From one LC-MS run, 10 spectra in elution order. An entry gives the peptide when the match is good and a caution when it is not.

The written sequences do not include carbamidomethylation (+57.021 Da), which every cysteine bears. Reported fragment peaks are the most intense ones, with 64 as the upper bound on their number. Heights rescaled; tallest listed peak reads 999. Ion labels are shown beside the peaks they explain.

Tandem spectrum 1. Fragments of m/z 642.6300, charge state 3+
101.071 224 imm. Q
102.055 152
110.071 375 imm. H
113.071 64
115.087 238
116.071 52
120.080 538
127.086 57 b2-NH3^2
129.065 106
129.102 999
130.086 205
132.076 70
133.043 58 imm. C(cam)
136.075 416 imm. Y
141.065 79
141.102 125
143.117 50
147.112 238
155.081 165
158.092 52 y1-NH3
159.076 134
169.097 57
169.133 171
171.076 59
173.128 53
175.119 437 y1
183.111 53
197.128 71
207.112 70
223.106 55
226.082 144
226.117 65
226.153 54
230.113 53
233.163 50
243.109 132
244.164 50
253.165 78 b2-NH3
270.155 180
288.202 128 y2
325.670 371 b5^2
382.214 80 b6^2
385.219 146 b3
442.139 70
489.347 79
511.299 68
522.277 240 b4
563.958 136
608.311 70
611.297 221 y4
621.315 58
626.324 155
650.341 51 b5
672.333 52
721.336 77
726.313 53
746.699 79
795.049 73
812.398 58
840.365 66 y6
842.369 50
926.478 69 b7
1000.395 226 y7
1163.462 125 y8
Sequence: IRN(deam)HQLYCNDCYLR (prob. 99%)
Modifications: deamidation on N3
Theoretical neutral mass: 1924.8672 Da
Species: Homo sapiens

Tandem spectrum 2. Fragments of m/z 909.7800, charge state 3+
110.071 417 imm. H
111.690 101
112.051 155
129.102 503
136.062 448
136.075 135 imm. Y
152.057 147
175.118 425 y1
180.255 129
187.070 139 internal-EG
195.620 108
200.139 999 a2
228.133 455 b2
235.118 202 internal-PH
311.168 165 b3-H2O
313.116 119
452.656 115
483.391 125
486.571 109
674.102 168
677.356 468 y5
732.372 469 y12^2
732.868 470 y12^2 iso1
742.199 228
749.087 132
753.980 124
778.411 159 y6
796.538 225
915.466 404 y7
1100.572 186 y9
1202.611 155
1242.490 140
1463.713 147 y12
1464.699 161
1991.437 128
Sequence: NLTEQNSYSNIPHEGKHTPLYER (prob. 90%)
Modifications: none
Theoretical neutral mass: 2726.3049 Da

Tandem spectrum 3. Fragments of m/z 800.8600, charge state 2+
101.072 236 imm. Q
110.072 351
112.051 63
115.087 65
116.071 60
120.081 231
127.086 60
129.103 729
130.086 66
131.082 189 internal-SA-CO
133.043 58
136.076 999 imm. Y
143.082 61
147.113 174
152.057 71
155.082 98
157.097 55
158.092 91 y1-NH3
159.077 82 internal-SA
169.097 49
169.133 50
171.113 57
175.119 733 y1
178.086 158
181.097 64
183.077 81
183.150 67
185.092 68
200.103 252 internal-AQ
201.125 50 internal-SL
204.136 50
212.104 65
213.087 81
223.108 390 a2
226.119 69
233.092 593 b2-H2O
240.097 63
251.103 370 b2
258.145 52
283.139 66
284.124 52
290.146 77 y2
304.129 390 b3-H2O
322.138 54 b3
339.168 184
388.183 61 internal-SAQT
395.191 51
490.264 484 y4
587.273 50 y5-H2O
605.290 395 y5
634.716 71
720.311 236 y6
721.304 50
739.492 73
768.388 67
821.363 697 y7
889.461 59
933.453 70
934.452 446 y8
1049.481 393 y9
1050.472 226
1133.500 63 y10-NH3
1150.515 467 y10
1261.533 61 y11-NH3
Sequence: YSAQTDITDDSLDR selected as M+1 (prob. 90%)
Modifications: none
Theoretical neutral mass: 1598.7060 Da
Species: Homo sapiens

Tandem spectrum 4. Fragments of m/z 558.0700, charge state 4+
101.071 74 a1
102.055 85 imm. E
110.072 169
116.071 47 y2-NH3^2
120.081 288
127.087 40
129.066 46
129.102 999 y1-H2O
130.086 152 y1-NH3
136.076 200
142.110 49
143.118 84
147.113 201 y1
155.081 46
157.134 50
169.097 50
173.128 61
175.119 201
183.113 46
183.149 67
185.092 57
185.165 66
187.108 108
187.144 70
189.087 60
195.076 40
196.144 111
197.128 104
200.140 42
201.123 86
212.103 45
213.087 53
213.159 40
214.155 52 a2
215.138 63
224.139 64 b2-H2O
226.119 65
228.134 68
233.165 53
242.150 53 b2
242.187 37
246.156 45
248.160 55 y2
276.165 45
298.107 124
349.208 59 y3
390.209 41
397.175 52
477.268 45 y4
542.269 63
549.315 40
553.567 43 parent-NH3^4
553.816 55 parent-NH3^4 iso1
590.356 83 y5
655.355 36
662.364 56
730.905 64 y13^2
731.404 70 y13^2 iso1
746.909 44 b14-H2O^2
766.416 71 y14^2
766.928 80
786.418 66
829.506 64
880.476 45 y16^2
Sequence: QLKVDLAVTRDEAAKLQTTK selected as M+1 (prob. 90%)
Modifications: none
Theoretical neutral mass: 2227.2536 Da
Species: Homo sapiens

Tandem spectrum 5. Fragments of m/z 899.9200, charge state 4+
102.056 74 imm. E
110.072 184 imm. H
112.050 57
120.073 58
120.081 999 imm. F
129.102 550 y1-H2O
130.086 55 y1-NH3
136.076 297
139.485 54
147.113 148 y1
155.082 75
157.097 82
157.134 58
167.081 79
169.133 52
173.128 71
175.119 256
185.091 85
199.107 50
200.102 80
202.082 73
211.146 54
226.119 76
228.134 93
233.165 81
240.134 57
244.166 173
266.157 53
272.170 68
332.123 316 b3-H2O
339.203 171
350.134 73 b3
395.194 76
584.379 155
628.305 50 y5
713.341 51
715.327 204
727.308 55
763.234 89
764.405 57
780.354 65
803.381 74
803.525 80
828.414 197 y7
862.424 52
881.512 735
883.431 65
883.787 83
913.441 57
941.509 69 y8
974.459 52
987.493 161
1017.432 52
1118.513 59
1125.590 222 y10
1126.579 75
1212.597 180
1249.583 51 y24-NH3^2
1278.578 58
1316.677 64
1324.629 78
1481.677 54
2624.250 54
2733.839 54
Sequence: DSFIENSSSNCTSGSSKPNSPSISPSILSNTEHK selected as M+1 (prob. 55%); or something else (prob. 45%)

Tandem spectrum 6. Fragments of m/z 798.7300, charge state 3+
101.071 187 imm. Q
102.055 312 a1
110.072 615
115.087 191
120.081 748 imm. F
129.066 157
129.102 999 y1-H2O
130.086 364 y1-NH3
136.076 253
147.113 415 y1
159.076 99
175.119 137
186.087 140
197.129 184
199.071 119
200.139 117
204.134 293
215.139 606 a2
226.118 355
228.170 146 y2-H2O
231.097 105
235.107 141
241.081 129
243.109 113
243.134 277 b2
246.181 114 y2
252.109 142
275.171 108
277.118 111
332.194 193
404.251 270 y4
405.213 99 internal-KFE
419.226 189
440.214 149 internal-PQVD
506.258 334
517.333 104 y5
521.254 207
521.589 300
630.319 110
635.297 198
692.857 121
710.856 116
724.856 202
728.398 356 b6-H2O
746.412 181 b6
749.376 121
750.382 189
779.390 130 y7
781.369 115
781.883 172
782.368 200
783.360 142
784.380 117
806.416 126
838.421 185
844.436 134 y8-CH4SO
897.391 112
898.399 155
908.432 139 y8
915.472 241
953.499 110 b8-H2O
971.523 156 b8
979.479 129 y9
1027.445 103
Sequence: EIVKFEPQVDTEAEDM(ox)ISAVK (prob. 99%)
Modifications: oxidation on M16
Theoretical neutral mass: 2393.1672 Da
Species: Homo sapiens

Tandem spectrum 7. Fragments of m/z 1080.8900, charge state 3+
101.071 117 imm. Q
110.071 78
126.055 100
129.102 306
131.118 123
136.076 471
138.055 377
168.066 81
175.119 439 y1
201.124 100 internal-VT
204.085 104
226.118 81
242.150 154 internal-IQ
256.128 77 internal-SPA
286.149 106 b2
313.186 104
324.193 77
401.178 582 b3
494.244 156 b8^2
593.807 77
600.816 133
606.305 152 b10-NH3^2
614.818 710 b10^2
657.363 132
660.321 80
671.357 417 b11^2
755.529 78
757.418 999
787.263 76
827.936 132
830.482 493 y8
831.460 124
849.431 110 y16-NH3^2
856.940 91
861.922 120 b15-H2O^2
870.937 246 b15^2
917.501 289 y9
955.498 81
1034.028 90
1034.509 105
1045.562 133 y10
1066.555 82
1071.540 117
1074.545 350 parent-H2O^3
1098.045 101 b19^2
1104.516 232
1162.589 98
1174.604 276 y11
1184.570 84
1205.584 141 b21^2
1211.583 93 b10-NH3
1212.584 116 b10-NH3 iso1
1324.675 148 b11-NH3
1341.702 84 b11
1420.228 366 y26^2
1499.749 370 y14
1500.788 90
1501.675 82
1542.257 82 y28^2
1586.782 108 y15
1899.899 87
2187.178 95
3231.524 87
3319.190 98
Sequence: REDRVTTEIQLPSQSPVEEQSPASLSSLR selected as M+1 (prob. 90%)
Modifications: none
Theoretical neutral mass: 3238.6430 Da
Species: Homo sapiens

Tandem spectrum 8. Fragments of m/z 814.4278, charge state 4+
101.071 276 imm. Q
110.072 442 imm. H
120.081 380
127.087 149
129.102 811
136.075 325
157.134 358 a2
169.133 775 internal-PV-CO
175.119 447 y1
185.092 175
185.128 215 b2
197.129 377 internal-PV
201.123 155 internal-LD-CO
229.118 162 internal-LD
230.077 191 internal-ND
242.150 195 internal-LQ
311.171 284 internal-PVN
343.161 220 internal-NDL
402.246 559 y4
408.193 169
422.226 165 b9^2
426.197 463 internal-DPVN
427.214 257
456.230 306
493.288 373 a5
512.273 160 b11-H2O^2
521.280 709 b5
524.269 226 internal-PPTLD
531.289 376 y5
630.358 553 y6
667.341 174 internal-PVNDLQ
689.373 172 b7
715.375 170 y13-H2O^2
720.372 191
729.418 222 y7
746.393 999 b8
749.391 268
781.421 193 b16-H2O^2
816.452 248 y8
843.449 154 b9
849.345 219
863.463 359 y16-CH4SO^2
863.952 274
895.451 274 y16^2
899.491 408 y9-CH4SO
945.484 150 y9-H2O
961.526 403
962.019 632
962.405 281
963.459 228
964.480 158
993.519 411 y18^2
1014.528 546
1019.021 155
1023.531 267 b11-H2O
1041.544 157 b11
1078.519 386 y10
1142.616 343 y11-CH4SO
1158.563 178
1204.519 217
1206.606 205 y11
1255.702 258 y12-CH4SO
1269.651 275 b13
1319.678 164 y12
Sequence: LAQAHPAGPPTLDPVNDLQLKDM(ox)SVVEGGLR (prob. 99%)
Modifications: oxidation on M23
Theoretical neutral mass: 3253.6765 Da
Species: Homo sapiens

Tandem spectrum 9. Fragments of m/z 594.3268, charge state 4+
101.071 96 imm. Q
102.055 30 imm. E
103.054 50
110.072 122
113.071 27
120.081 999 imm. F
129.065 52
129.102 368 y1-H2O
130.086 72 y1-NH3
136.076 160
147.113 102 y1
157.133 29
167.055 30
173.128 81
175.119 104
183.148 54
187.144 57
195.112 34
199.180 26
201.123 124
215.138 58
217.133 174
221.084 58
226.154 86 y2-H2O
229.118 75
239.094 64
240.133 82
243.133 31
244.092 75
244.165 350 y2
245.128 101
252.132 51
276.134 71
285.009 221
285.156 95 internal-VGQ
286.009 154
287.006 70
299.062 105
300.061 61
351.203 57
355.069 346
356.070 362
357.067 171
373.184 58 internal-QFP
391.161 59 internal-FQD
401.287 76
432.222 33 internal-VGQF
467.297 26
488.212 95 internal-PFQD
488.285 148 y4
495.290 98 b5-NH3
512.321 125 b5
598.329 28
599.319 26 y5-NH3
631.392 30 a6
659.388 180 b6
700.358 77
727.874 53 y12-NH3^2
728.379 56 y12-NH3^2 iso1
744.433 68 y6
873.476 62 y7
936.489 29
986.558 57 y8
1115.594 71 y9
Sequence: KVVGQFPFQDIELEKQPFPK (prob. 90%)
Modifications: none
Theoretical neutral mass: 2373.2733 Da
Species: Homo sapiens

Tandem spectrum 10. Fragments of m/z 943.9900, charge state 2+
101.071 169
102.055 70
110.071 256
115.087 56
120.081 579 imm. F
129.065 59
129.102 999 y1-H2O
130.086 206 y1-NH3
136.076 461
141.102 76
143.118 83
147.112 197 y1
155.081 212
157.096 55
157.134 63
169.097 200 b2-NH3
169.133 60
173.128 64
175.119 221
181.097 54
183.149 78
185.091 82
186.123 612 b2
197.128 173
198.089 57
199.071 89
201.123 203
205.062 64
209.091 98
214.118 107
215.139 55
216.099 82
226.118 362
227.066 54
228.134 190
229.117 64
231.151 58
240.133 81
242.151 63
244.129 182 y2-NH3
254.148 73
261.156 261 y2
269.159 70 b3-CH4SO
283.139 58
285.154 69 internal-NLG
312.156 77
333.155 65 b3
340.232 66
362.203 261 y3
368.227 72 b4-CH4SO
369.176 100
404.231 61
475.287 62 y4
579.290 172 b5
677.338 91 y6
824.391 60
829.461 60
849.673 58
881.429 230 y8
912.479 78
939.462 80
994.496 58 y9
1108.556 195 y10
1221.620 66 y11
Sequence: KGM(ox)VFSINLGFSDLTNK (prob. 99%)
Modifications: oxidation on M3
Theoretical neutral mass: 1885.9608 Da
Species: Homo sapiens

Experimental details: Origin (species): Homo sapiens. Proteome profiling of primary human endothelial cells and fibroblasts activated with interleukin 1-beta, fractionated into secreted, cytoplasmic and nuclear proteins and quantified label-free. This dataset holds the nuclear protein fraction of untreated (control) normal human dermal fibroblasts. The sample: material: primary fibroblasts; treatment: untreated control; extract: nuclear protein fraction; method: LC-MS/MS Q Exactive, data-dependent, label-free. Digestion protease: trypsin. These are HCD spectra.